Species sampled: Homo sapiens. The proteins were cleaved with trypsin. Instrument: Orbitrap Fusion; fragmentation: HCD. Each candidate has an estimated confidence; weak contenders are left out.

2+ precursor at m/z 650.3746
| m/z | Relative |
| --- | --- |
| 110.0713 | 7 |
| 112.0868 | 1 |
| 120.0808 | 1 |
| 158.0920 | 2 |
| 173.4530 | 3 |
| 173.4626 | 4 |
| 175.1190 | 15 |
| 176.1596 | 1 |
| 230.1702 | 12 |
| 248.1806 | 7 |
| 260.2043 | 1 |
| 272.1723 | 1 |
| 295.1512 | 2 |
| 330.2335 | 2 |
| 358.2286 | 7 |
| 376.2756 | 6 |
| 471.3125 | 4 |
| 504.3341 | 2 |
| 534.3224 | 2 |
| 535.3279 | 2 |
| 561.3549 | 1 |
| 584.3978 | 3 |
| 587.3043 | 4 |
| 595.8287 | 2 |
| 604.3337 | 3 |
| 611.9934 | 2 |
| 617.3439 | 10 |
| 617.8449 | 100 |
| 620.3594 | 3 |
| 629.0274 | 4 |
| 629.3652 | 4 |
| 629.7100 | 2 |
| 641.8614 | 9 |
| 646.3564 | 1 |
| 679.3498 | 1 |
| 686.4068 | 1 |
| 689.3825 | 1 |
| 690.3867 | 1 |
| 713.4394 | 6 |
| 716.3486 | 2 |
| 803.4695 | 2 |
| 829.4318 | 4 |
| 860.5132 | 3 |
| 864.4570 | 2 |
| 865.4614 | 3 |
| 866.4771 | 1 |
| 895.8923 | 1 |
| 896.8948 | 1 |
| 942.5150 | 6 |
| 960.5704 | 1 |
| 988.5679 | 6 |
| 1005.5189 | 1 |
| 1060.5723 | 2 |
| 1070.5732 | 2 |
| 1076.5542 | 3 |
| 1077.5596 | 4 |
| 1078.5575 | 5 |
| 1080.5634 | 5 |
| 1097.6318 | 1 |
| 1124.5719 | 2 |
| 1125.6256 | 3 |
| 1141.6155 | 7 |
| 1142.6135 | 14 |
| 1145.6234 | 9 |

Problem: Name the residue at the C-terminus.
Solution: R (arginine).

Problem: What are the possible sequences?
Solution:
  (+229.16)-QLIEFQHR (99%)

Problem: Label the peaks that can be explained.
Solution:
mz,ion
175.12,y1 +R
587.30,y4 +FQH
716.35,y5 +E
829.43,y6 +I
942.52,y7 +L
358.23,b1 +(+229.16)-Q
471.31,b2 +L
584.40,b3 +I
713.44,b4 +E
860.51,b5 +F
988.57,b6 +Q
1125.63,b7 +H
158.09,y1-NH3
295.15,y2-NH3
330.23,a1
960.57,a6
1097.63,a7
641.86,precursor-NH3 2+
110.07,imm H
112.09,imm R-NH3
120.08,imm F
230.17,intact tag

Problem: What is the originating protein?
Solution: Protein Hook homolog 1 (HOOK1, Q9UJC3), residues 281 to 288.

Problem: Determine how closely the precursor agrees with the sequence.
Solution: The m/z calculates to 650.3722, so the error is +3.7 ppm.

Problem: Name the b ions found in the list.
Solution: b1, b2, b3, b4, b5, b6 and b7.